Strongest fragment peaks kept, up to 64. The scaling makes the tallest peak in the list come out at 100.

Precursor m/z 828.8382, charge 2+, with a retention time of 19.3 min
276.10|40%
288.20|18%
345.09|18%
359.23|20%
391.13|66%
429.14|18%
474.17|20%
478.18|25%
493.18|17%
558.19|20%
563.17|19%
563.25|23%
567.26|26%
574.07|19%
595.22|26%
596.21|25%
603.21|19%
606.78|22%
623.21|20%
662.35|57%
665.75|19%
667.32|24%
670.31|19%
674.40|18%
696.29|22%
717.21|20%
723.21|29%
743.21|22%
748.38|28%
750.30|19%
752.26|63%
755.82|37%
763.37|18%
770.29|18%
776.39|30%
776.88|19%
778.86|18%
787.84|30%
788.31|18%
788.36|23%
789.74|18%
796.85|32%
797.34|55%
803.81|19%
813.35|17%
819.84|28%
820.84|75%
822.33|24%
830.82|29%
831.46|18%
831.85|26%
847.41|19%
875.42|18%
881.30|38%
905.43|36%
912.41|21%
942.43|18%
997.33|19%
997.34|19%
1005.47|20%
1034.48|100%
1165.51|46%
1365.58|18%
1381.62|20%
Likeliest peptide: M[+15.9949]QDTMEENSESALR
Est. probability: 0.99
Mods: oxidation on M1 | Calculated monoisotopic mass: 1655.6767 Da | Share of listed intensity explained: 38% | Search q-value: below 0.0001 | Neutral mass: 1655.662 Da | Residues whose order the peaks leave open: M1-Q2, S9-S11, L13-R14
Peak identities:
* 288.20 = y2
* 359.23 = y3
* 662.35 = y6
* 776.39 = y7
* 905.43 = y8
* 1034.48 = y9
* 1165.51 = y10
* 1381.62 = y12
* 276.10 = b2
* 391.13 = b3
* 623.21 = b5
* 752.26 = b6
* 881.30 = b7
* 474.17 = b4-H2O
* 595.22 = a5
* 796.85 = precursor-CH4SO^2
* 819.84 = precursor-H2O^2

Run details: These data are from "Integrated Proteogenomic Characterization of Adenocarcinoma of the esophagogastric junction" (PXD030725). The sample analysed here came from Homo sapiens. Experimental condition: material: esophagogastric junction tissue. Proteins were subjected to digestion with trypsin. The spectra were recorded on autoflex.